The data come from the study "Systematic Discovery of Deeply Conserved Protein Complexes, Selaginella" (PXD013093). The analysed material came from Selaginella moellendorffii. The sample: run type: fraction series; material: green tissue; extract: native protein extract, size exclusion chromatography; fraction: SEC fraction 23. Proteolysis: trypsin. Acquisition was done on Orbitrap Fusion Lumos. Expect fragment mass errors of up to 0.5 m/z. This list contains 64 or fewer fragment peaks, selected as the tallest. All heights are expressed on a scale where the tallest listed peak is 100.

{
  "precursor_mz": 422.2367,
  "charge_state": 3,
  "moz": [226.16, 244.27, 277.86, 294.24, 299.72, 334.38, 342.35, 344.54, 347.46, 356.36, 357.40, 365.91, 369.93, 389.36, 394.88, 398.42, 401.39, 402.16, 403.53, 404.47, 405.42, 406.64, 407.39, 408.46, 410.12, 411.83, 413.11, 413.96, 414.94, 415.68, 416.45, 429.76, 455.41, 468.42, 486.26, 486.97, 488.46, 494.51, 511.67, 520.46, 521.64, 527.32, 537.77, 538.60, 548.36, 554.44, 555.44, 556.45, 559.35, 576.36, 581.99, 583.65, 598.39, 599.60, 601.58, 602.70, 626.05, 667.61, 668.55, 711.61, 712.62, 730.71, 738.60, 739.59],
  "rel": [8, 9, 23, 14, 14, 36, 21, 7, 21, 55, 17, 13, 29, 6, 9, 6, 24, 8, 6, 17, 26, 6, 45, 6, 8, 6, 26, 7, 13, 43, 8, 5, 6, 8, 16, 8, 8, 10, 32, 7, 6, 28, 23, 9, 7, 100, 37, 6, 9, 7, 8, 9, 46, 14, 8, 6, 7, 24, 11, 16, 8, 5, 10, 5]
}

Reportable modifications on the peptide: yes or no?
Negative.

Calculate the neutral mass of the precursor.
(m/z − 1.00728) × 3 = 1263.688 Da.

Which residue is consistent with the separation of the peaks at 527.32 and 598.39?
A difference of 71.07 is observed; it matches alanine (A), residue mass 71.04.

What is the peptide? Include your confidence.
DKPGEALFLFK (confidence 0.99)

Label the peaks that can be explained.
554.44 [y4], 356.36 [b7²⁺], 598.39 [b6], 407.39 [y3], 555.44 [y4 13C], 334.38 [y5²⁺], 511.67 [y9²⁺], 369.93 [y6²⁺], 527.32 [b5], 667.61 [y5], 277.86 [y4²⁺], 347.46 [b7-H2O²⁺], 486.26 [b9²⁺], 299.72 [b6²⁺], 294.24 [y2], 668.55 [y5 13C], 738.60 [y6], 244.27 [b2], 408.46 [y3 13C], 389.36 [y3-H2O], 398.42 [b4], 739.59 [y6 13C], 429.76 [b8²⁺]

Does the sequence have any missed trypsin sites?
Missed sites: 0.